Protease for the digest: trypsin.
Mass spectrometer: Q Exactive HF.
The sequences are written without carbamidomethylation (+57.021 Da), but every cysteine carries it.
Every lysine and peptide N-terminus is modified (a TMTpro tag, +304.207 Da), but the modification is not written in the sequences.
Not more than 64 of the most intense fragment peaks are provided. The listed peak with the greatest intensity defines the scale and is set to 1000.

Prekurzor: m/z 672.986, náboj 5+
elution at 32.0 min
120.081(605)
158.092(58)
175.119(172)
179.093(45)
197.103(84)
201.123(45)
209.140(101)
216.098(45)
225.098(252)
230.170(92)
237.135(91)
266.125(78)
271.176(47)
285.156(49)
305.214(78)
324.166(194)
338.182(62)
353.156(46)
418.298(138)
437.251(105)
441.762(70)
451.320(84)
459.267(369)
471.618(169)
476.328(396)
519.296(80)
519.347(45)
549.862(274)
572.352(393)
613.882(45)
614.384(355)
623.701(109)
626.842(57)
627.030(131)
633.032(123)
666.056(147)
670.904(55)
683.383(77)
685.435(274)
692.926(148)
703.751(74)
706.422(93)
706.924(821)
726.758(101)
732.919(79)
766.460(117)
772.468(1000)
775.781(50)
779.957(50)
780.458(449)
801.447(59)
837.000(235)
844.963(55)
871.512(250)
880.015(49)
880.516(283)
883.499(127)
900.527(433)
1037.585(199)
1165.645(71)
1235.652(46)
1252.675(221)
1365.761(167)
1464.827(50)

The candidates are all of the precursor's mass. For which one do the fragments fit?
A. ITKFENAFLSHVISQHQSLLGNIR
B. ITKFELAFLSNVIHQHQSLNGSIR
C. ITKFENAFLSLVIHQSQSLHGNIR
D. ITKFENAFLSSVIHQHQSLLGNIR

A, peptide ITKFENAFLSHVISQHQSLLGNIR. The b and y ion matches total 29 for A, 6 for B, 13 for C and 20 for D.

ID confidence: high, 99%
Fragment annotation:
* 120.081 = immonium F
* 158.092 = y1-NH3
* 175.119 = y1
* 197.103 = int. SH-CO
* 201.123 = int. LS
* 209.140 = int. HV-CO
* 216.098 = int. SQ
* 225.098 = int. SH
* 237.135 = int. HV
* 266.125 = int. QH
* 271.176 = y2-NH3
* 285.156 = int. LGN
* 305.214 = tag ion
* 324.166 = int. SHV
* 338.182 = int. LSH
* 353.156 = int. SQH
* 418.298 = b1
* 437.251 = int. LSHV
* 441.762 = y8-H2O(2+)
* 459.267 = y4
* 476.328 = b3(2+)
* 519.296 = y9(2+)
* 519.347 = b2
* 549.862 = b4(2+)
* 572.352 = y5
* 614.384 = b5(2+)
* 626.842 = y11(2+)
* 633.032 = b11(3+)
* 666.056 = b12(3+)
* 683.383 = y12(2+)
* 685.435 = y6
* 703.751 = b13(3+)
* 706.924 = b7(2+)
* 732.919 = y13(2+)
* 772.468 = y7
* 780.458 = b8(2+)
* 801.447 = y14(2+)
* 837.000 = b9(2+)
* 844.963 = y15(2+)
* 871.512 = b10-H2O(2+)
* 880.516 = b10(2+)
* 883.499 = y8-NH3
* 900.527 = y8
* 1037.585 = y9
* 1165.645 = y10
* 1235.652 = y11-NH3
* 1252.675 = y11
* 1365.761 = y12
* 1464.827 = y13